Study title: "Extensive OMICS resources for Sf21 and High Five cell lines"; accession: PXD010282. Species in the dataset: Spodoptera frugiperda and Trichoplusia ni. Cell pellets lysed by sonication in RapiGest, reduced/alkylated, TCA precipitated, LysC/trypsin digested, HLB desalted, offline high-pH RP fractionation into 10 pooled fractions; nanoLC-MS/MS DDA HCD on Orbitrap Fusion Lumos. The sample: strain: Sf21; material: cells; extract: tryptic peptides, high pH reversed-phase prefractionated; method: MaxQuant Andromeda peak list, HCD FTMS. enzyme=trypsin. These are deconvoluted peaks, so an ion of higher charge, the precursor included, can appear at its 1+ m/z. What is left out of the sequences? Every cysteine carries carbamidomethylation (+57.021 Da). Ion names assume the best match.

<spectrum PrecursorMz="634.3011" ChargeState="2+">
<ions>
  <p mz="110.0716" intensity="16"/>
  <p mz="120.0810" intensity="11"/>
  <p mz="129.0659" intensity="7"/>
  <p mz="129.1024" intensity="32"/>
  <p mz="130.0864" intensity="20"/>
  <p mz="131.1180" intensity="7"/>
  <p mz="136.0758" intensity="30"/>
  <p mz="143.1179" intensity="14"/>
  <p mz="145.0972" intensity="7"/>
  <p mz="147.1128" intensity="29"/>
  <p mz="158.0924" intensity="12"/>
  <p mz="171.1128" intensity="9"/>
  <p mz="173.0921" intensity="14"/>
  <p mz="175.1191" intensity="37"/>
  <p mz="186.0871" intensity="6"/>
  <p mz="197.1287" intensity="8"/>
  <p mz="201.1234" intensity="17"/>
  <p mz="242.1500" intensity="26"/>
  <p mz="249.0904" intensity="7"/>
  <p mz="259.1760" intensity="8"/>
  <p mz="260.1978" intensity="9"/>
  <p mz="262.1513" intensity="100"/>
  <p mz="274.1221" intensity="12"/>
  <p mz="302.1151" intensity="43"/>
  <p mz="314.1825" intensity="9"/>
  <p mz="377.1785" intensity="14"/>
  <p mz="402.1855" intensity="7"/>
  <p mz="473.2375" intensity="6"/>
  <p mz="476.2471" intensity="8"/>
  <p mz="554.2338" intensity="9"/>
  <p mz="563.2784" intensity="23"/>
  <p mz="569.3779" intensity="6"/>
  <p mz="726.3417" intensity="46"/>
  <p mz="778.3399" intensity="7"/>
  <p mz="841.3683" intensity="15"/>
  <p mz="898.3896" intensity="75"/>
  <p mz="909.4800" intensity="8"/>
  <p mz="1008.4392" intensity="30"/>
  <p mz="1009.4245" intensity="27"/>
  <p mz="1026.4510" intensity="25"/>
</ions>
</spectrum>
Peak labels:
129.0659: b2
136.0758: Y immonium
143.1179: int. GI-28
158.0924: y1-17
171.1128: int. GI
175.1191: y1
186.0871: int. QG
242.1500: b3
262.1513: y2
377.1785: y3
476.2471: y4
563.2784: y5
726.3417: y6
841.3683: y7
898.3896: y8
1008.4392: y9-18
1009.4245: y9-17
1026.4510: y9
Assignment: AGIQGDYSVDSR
Certainty: 99%
Mods: none; Theoretical neutral mass: 1266.5840 Da; Matched intensity: 63%; Backbone bonds with an ion: 10 of 11; Taxon: Spodoptera frugiperda; Order taken from the database: A1-G2